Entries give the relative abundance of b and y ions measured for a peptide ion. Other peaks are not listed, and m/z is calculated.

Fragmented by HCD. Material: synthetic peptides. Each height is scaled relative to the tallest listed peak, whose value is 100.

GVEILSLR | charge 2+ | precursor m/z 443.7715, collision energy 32
-----
[157.097, 73] [b2+]
[175.119, 36] [y1+]
[244.663, 8] [y4++]
[286.140, 59] [b3+]
[288.203, 1] [y2+]
[301.205, 6] [y5++]
[365.727, 1] [y6++]
[375.235, 44] [y3+]
[399.224, 8] [b4+]
[415.261, 1] [y7++]
[488.319, 100] [y4+]
[512.308, 1] [b5+]
[599.340, 1] [b6+]
[601.403, 77] [y5+]
[712.424, 7] [b7+]
[730.446, 58] [y6+]
-----

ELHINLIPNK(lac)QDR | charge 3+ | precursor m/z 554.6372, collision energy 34
-----
[175.119, 11] [y1+]
[243.134, 1] [b2+]
[290.146, 2] [y2+]
[304.164, 1] [b5++]
[309.664, 1] [y4++]
[360.706, 1] [b6++]
[366.685, 1] [y5++]
[380.193, 13] [b3+]
[415.212, 23] [y6++]
[418.204, 4] [y3+]
[493.277, 7] [b4+]
[607.320, 29] [b5+]
[618.321, 7] [y4+]
[720.404, 44] [b6+]
[732.363, 14] [y5+]
[829.416, 100] [y6+]
[833.488, 3] [b7+]
[942.500, 1] [y7+]
-----

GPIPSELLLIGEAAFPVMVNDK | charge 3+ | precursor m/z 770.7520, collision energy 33
-----
[147.113, 79] [y1+]
[155.081, 35] [b2+]
[268.166, 15] [b3+]
[353.184, 5] [y6++]
[365.218, 4] [b4+]
[376.183, 23] [y3+]
[401.710, 21] [y7++]
[475.244, 17] [y8++]
[475.251, 17] [y4+]
[606.292, 30] [y5+]
[694.377, 7] [b7+]
[705.360, 9] [y6+]
[802.413, 100] [y7+]
[807.461, 11] [b8+]
[920.545, 36] [b9+]
[949.481, 35] [y8+]
[1020.518, 18] [y9+]
[1033.629, 11] [b10+]
[1219.693, 6] [b12+]
[1277.620, 14] [y12+]
-----

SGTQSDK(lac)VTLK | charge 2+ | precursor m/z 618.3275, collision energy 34
-----
[145.061, 10] [b2+]
[147.113, 41] [y1+]
[246.108, 14] [b3+]
[260.197, 19] [y2+]
[361.245, 43] [y3+]
[374.167, 3] [b4+]
[460.313, 19] [y4+]
[461.199, 2] [b5+]
[495.777, 1] [y8++]
[546.301, 1] [y9++]
[660.429, 21] [y5+]
[775.456, 27] [y6+]
[776.342, 2] [b7+]
[862.488, 100] [y7+]
[990.547, 20] [y8+]
[1091.594, 4] [y9+]
[1148.616, 1] [y10+]
-----

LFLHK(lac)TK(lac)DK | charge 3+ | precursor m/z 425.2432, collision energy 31
-----
[147.113, 27] [y1+]
[261.160, 29] [b2+]
[262.140, 20] [y2+]
[374.244, 19] [b3+]
[382.213, 10] [y5++]
[450.743, 100] [y6++]
[462.256, 17] [y3+]
[507.285, 67] [y7++]
[563.304, 29] [y4+]
[564.308, 8] [b8++]
[580.819, 46] [y8++]
[763.420, 33] [y5+]
[900.479, 14] [y6+]
-----